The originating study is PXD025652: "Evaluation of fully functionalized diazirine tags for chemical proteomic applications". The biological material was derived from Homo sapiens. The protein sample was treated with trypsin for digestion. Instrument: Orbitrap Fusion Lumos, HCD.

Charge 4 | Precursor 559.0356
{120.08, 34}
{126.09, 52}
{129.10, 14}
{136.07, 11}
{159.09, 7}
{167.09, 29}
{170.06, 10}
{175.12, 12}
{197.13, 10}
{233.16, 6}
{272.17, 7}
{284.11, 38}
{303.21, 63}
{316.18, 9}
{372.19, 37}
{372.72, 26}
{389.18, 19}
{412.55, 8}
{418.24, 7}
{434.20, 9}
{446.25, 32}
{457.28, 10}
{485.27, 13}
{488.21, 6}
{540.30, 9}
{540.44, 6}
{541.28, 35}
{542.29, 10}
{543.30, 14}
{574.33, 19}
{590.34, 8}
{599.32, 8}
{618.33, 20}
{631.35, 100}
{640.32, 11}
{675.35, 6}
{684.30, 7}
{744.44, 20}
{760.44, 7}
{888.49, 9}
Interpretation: WKPPM(ox)IDNPSYQGIW(kyn)KPR - uncertain, 40%
Peak annotations:
136.07 imm Y
159.09 imm W
175.12 y1
272.17 y2
412.55 y10+++
590.34 y4
618.33 y10++
640.32 y16+++
675.35 y11++
760.44 y6
888.49 y7